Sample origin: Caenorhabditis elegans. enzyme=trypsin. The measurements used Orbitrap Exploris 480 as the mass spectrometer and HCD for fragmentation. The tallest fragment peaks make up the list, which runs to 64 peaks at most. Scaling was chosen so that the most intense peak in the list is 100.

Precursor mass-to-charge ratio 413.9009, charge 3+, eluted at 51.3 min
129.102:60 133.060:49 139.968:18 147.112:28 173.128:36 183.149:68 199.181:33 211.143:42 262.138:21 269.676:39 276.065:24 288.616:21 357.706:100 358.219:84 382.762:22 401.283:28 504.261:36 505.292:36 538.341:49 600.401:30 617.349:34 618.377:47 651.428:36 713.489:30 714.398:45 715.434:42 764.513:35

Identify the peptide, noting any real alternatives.
1) DC[Carbamidomethyl]TVLLHLLR, near certain

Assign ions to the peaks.
y4²⁺ 269.68
b2 276.07
y6²⁺ 382.76
y3 401.28
y4 538.34
y5 651.43
y6 764.51

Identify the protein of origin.
Probable FAD synthase (flad-1, Q22017), residues 338 to 347.

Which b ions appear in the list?
b2.

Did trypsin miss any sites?
No missed sites.